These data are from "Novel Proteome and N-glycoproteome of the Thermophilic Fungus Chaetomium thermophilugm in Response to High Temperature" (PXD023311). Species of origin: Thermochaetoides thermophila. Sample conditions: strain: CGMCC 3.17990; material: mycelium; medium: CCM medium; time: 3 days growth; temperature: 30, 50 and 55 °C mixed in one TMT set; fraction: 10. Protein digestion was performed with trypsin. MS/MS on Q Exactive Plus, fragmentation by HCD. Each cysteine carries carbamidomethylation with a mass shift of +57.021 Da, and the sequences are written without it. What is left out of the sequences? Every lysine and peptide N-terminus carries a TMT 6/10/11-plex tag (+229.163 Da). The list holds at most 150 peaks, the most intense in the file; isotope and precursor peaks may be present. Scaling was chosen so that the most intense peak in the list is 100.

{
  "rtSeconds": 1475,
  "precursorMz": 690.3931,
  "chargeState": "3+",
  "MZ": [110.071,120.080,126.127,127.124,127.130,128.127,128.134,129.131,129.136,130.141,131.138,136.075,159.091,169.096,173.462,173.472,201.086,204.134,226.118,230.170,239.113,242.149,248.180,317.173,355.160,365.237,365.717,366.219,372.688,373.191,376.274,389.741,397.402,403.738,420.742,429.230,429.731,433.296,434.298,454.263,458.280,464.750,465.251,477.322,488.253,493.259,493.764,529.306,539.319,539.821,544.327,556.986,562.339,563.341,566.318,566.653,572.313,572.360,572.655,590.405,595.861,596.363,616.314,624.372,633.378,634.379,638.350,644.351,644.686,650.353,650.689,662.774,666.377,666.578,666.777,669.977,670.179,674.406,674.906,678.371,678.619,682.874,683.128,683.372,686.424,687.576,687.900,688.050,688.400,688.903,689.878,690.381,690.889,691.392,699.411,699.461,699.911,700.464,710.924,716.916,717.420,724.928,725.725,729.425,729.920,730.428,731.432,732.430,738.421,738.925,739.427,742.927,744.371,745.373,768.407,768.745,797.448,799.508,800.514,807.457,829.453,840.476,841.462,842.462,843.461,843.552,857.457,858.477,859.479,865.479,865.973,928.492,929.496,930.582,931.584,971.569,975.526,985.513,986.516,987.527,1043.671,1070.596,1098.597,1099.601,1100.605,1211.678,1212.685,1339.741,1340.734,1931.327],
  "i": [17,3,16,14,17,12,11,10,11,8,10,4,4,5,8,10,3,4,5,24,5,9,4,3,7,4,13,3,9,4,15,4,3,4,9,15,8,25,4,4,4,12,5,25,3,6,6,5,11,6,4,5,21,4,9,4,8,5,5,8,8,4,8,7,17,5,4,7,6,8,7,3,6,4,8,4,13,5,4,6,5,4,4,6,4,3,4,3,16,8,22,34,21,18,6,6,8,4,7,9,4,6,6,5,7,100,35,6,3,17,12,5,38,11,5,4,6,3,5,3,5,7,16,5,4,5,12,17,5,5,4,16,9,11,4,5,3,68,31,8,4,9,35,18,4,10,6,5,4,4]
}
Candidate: EEQQIAGLIQPAEGK
Confidence: secure
Modified residues: only the fixed ones; Calculated mass: 2068.1570 Da; Precursor error: +0.2 ppm; Matched intensity: 54%; Backbone bonds with an ion: 13 of 14; Protein match: Putative GTPase-activating protein (CTHT_0070910, G0SFI1); Protein positions: 810-824; Taxon: Chaetomium thermophilum; Precursor neutral mass: 2068.157 Da
Ion assignments: 126.13: reporter, 127.12: reporter, 127.13: reporter, 128.13: reporter, 128.13: reporter, 129.13: reporter, 129.14: reporter, 130.14: reporter, 131.14: reporter, 169.10: int PA, 201.09: int AE, 226.12: int QP, 230.17: intact tag, 242.15: int QI, 355.16: int PAEG, 365.72: y_5(2+), 366.22: y_5(2+) isotope, 376.27: y_1, 420.74: y_6-18(2+), 433.30: y_2, 434.30: y_2 isotope, 488.25: b_2, 544.33: y_3-18, 562.34: y_3, 563.34: y_3 isotope, 616.31: b_3, 633.38: y_4, 634.38: y_4 isotope, 730.43: y_5, 731.43: y_5 isotope, 732.43: y_5 2nd isotope, 744.37: b_4, 745.37: b_4 isotope, 840.48: y_6-18, 841.46: y_6-17, 842.46: y_6-17 isotope, 843.46: y_6-17 2nd isotope, 857.46: b_5, 858.48: y_6, 859.48: y_6 isotope, 928.49: b_6, 929.50: b_6 isotope, 971.57: y_7, 985.51: b_7, 986.52: b_7 isotope, 987.53: b_7 2nd isotope, 1070.60: a_8, 1098.60: b_8, 1099.60: b_8 isotope, 1100.61: b_8 2nd isotope, 1211.68: b_9, 1212.69: b_9 isotope, 1339.74: b_10, 1340.73: b_10 isotope